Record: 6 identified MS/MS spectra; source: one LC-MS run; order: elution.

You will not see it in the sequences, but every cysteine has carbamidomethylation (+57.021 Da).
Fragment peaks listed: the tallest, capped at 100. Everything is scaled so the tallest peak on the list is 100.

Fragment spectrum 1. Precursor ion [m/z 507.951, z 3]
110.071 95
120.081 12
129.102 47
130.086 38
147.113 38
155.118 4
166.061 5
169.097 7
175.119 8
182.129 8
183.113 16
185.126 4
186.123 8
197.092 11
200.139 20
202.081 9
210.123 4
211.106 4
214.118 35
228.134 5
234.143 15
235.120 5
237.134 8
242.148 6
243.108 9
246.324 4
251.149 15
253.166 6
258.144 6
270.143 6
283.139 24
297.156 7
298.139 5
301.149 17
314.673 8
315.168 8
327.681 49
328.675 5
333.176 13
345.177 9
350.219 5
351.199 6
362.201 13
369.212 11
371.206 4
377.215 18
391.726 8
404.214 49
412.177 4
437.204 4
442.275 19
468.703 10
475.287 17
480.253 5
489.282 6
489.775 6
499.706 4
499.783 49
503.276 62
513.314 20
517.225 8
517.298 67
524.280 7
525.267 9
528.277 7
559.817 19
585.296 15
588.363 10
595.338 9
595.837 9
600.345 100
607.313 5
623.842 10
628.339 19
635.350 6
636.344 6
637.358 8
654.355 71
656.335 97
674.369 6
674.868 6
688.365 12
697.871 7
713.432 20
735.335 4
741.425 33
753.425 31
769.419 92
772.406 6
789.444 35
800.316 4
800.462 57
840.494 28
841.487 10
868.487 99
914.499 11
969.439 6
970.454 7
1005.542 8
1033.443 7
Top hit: LREEGAIVHLAGEK (99%)
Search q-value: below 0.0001
Protein: DJ-1/PfpI domain-containing protein (BATR1942_13410, A0ABM5M0R4)
Residues the ladder does not order: L1-E4
Fragment ions: b8 = 868.487 | b6 = 656.335 | imm H = 110.071 | b7 = 769.419 | y6 = 654.355 | y5 = 517.298 | b9++ = 503.276 | y4 = 404.214 | y6++ = 327.681 | y1-H2O = 129.102 | y1 = 147.113 | y1-NH3 = 130.086 | a7 = 741.425 | y7 = 753.425 | a8 = 840.494 | a6 = 628.339 | b10++ = 559.817 | y7++ = 377.215 | int. HL = 251.149 | b5 = 585.296 | y3 = 333.176 | b13++ = 688.365 | b12++ = 623.842 | b11++ iso1 = 595.837 | b11++ = 595.338 | b9 = 1005.542 | y3-H2O = 315.168 | int. VH = 237.134 | b4 = 528.277 | y6-H2O = 636.344 | b2-NH3 = 253.166 | y2-H2O = 258.144 | int. GAI = 242.148 | int. IVH = 350.219 | b6++ = 328.675 | int. AI = 185.126
Likely interfering peptide: VNSISAGPIR (2+, m/z 507.29): y1 = 175.119 | b2 = 214.118 | b3 = 301.149 | y4 = 442.275 | y5 = 513.314 | y6 = 600.345 | y7 = 713.432 | y8 = 800.462 | y9 = 914.499

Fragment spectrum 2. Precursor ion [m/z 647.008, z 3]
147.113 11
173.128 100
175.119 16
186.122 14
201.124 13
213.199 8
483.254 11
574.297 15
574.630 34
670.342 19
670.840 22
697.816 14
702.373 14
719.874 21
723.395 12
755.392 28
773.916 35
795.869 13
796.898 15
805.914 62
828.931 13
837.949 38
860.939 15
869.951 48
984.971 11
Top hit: SIQTAVGDRYVVEAM(+15.99)RK (90%)
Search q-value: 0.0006
Protein: Phosphoglucosamine mutase (glmM, A0ABN3ZIP0)
Residues the ladder does not order: S1-I2, G7-R16
Fragment ions: a2 = 173.128 | y14++ = 805.914 | y15++ = 869.951 | y15-CH4SO++ = 837.949 | y14-CH4SO++ = 773.916 | y13++ = 755.392 | y11++ iso1 = 670.840 | y12++ = 719.874 | y11++ = 670.342 | y15-H2O++ = 860.939 | b2 = 201.124 | y13-CH4SO++ = 723.395 | y1 = 147.113 | b5-H2O = 483.254

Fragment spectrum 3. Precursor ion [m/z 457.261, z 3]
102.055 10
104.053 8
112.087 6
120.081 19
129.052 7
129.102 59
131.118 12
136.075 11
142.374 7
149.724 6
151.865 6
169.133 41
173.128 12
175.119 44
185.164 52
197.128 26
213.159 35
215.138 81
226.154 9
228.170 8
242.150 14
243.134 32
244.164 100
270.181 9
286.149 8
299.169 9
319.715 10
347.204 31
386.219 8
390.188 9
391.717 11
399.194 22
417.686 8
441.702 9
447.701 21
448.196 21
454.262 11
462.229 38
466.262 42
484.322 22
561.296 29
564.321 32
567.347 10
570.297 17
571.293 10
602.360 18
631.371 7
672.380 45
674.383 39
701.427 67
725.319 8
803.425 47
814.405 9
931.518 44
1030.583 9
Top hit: IEPVKEIVDTAR (99%)
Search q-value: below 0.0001
Protein: Peptidase T (pepT, A0ABM5M2F4)
Residues the ladder does not order: I1-E2, T10-A11
Fragment ions: a2 = 215.138 | y7 = 803.425 | y1 = 175.119 | y8 = 931.518 | y8++ = 466.262 | y6 = 674.383 | y4 = 462.229 | y10++ = 564.321 | b2 = 243.134 | y3 = 347.204 | y5 = 561.296 | int. EPVK = 454.262 | b5 = 567.347 | imm E = 102.055 | y9 = 1030.583 | imm R-NH3 = 112.087

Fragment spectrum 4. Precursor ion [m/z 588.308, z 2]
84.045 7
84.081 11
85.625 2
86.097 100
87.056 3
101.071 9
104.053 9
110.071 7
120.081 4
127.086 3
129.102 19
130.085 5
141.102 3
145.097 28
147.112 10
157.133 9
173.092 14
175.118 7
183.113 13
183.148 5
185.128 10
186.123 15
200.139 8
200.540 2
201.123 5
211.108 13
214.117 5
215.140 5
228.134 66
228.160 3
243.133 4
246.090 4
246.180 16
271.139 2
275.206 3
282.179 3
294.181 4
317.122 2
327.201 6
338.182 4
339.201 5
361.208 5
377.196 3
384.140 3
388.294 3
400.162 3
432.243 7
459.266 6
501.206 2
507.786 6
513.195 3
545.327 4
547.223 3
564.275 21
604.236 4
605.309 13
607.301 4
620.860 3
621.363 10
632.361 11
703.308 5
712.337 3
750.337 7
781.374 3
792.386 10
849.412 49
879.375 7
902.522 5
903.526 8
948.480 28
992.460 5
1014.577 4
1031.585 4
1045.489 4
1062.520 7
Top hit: INVGCSLADVK (99%)
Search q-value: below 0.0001
Protein: cysteine-S-conjugate beta-lyase (BATR1942_13565, A0ABN3ZDB3)
Residues the ladder does not order: none
Fragment ions: imm L/I = 86.097 | b2 = 228.134 | y8 = 849.412 | y9 = 948.480 | y1-H2O = 129.102 | y2 = 246.180 | int. NV-CO = 186.123 | int. SL-H2O = 183.113 | b2-NH3 = 211.108 | y6 = 632.361 | imm K-NH3 = 84.081 | int. LA = 185.128 | y1 = 147.112 | y7 = 792.386 | int. LA-CO = 157.133 | a2 = 200.139 | y10 = 1062.520 | y4 = 432.243 | b3 = 327.201 | y3 = 361.208 | int. SL = 201.123 | int. NV = 214.117 | y1-NH3 = 130.085 | y10-NH3 = 1045.489 | y5 = 545.327 | imm N = 87.056 | int. NVG = 271.139

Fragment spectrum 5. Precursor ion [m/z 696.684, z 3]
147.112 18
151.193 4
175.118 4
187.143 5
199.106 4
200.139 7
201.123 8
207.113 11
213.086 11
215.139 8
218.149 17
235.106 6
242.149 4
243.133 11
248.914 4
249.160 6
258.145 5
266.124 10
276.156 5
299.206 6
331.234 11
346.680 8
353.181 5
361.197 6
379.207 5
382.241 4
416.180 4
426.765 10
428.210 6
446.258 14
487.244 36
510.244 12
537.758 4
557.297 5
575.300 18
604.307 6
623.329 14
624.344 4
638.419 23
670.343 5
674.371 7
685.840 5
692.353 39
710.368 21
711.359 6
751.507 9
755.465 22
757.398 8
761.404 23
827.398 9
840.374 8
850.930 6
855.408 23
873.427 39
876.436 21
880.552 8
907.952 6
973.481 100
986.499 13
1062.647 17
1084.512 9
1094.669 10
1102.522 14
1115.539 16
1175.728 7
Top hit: HQLMLSYLEPDSVEGIEK (99%)
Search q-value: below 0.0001
Protein: RapI (BATR1942_01315, A0ABN3ZAT4)
Residues the ladder does not order: H1-Q2, G15-I16
Fragment ions: y9 = 973.481 | b6-H2O = 692.353 | b7 = 873.427 | y9++ = 487.244 | y7 = 761.404 | y15++ = 855.408 | b6 = 710.368 | y8 = 876.436 | y5 = 575.300 | y1 = 147.112 | b9 = 1115.539 | b5 = 623.329 | y4 = 446.258 | y10 = 1102.522 | b8 = 986.499 | b4 = 510.244 | int. PD = 213.086 | int. LE = 243.133 | b2 = 266.124 | y10-H2O = 1084.512 | b6-H2O++ = 346.680 | int. LS = 201.123 | int. LE-CO = 215.139 | y6 = 674.371 | b3-H2O = 361.197 | b7-H2O++ = 428.210 | y5-H2O = 557.297 | y2-H2O = 258.145 | b3 = 379.207 | y2 = 276.156 | int. QL = 242.149
Likely interfering peptide: KGITLELPPIIAK (2+, m/z 696.95): y2 = 218.149 | b3 = 299.206 | y3 = 331.234 | y6 = 638.419 | y7 = 751.507 | b7 = 755.465 | y8 = 880.552 | b10 = 1062.647 | b11 = 1175.728

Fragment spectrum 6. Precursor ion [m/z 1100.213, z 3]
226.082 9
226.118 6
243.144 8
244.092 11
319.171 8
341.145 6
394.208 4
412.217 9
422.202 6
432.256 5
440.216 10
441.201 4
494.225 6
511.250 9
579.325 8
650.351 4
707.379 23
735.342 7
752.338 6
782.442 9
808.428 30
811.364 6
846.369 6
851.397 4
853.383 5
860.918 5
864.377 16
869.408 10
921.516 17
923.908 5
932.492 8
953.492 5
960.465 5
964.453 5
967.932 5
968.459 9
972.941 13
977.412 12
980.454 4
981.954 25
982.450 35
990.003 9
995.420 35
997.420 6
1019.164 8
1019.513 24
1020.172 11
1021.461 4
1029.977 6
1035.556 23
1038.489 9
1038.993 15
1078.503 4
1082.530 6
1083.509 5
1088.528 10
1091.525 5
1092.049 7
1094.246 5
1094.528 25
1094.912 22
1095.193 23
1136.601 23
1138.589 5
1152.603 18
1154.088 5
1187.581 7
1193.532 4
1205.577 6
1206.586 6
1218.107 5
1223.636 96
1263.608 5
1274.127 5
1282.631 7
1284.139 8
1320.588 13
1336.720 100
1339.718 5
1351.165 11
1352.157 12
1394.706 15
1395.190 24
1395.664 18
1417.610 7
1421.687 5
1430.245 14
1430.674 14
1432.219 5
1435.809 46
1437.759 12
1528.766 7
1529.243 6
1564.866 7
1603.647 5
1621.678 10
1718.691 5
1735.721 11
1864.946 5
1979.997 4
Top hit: ENPVASHEMPLDDWNKVISTNLTGAFLGSR (99%)
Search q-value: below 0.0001
Protein: Glucose-1-dehydrogenase (BATR1942_20675, A0ABM5M4J9)
Residues the ladder does not order: E1-N2, P10-L11, G28-R30
Fragment ions: y13 = 1336.720 | y12 = 1223.636 | y14 = 1435.809 | b9 = 995.420 | b17++ iso1 = 982.450 | y8 = 808.428 | b17++ = 981.954 | parent-NH3+++ = 1094.528 | y11 = 1136.601 | y10 = 1035.556 | y7 = 707.379 | y21++ = 1152.603 | y9 = 921.516 | b8 = 864.377 | b18++ iso1 = 1038.993 | y25++ = 1394.706 | b12 = 1320.588 | b17-H2O++ = 972.941 | b9-H2O = 977.412 | b25-NH3++ = 1352.157 | b15 = 1735.721 | b2 = 244.092 | y24++ = 1351.165 | b14 = 1621.678 | b4 = 440.216 | b5 = 511.250 | b18++ = 1038.489 | y15++ = 782.442 | y18++ = 990.003 | b2-H2O = 226.082 | a4 = 412.217 | y17++ = 932.492 | y3 = 319.171 | int. NK = 243.144 | y5 = 579.325 | y23++ = 1282.631 | b7 = 735.342 | b13-H2O = 1417.610 | b5-NH3 = 494.225 | b11 iso1 = 1206.586 | b4-H2O = 422.202 | b8-H2O = 846.369 | b11 = 1205.577 | b14++ = 811.364 | b3 = 341.145 | b18-NH3++ = 1029.977 | b15-NH3 = 1718.691 | b16-NH3++ = 923.908 | y4 = 432.256 | y22++ = 1218.107 | y23-NH3++ = 1274.127 | y26-NH3++ = 1421.687 | y6 = 650.351

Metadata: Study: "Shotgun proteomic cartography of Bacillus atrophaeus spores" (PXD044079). Origin (species): Bacillus atrophaeus ATCC 9372. Conditions of this sample: strain: ATCC 9372; material: spores; extract: SDS-PAGE single band, trypsin digest. The enzyme used for digestion was trypsin. The instrument used was Q Exactive HF.